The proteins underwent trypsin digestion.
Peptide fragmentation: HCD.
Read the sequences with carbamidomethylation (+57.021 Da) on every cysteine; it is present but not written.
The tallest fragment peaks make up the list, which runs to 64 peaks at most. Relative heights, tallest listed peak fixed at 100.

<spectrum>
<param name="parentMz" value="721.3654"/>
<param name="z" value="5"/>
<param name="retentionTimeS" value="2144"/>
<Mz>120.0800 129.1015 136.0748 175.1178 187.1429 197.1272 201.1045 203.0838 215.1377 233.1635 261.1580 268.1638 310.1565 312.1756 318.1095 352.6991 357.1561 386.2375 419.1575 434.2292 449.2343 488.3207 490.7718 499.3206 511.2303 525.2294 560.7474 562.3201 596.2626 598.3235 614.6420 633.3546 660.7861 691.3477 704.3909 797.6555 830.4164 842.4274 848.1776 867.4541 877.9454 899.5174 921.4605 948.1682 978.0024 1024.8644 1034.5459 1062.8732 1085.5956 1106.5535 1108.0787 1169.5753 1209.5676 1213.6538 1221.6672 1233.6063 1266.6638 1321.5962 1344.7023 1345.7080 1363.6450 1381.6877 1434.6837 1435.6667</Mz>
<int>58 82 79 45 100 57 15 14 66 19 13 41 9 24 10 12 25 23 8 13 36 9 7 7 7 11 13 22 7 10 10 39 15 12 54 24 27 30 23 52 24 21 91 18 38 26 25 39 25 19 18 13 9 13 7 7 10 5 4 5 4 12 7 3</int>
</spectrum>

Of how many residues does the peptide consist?
Residues: 33.

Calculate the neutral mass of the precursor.
Neutral mass: 3601.791 Da; formula: (m/z − 1.00728) × 5.

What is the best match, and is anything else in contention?
* ITAMDTEDQGVKVFLISASSKDTGQLYAALHHR	99%

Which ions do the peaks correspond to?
{"187.1429": "a2", "921.4605": "y17²⁺", "136.0748": "imm Y", "215.1377": "b2", "120.0800": "imm F", "197.1272": "b2-H2O", "704.3909": "y6", "867.4541": "y7", "175.1178": "y1", "268.1638": "b3-H2O", "633.3546": "y5", "1062.8732": "y29³⁺", "978.0024": "y18²⁺", "449.2343": "y3", "842.4274": "y15²⁺", "1034.5459": "y19²⁺", "877.9454": "y16²⁺", "312.1756": "y2", "562.3201": "y4", "233.1635": "internal FL-CO", "1106.5535": "y30³⁺", "1108.0787": "y20²⁺", "203.0838": "internal AM", "261.1580": "internal FL", "434.2292": "y7²⁺", "352.6991": "y6²⁺", "1381.6877": "y12", "691.3477": "y12²⁺", "318.1095": "internal AMD", "614.6420": "y17³⁺", "1266.6638": "y11", "488.3207": "internal KVFL", "419.1575": "internal TAMD", "490.7718": "y8²⁺", "1221.6672": "y22²⁺"}

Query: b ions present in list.
b2.